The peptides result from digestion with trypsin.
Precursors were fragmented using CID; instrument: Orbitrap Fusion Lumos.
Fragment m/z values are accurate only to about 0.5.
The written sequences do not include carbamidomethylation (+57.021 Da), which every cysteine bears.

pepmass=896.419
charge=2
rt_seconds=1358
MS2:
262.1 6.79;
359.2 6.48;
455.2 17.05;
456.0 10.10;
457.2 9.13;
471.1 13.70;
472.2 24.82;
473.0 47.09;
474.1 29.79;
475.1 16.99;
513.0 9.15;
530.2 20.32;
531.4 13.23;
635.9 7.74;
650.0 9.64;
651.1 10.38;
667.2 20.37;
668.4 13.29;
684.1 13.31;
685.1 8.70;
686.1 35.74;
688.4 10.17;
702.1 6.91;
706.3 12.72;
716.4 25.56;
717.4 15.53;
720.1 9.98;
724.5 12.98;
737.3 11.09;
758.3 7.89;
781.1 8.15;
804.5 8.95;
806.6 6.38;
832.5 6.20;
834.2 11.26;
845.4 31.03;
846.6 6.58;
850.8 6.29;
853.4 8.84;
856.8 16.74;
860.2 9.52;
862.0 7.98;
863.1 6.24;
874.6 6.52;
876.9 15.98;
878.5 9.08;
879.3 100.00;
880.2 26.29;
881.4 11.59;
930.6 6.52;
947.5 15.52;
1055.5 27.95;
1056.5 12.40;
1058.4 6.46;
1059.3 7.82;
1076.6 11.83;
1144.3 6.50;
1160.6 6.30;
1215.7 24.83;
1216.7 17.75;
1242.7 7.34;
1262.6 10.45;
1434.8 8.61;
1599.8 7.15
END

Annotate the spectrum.
y3 +IAR (359.2); y4 +N (473.0); y5 +G (530.2); y7 +GE (716.4); y8 +E (845.4); y10 +PI (1055.5); y11 +C (1215.7); b6 (737.3); b7 +P (834.2); b8 +I (947.5); b9 +E (1076.6); b11 +GE (1262.6); y4-H2O (455.2); b8-NH3 (930.6); b9-H2O (1058.4); b15-H2O (1599.8); a7 (806.6); y7 13C (717.4); y8 13C (846.6); y10 13C (1056.5); y11 13C (1216.7)

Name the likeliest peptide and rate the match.
SIQTM[Oxidation]CPIEGEGNIAR [very strong, 99%]

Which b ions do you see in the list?
b6, b7, b8, b9 and b11.

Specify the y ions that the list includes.
y3, y4, y5, y7, y8, y10 and y11.

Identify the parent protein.
Aminoacyl tRNA synthase complex-interacting multifunctional protein 2 (AIMP2, Q13155), residues 200 to 215.

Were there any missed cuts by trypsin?
It has none.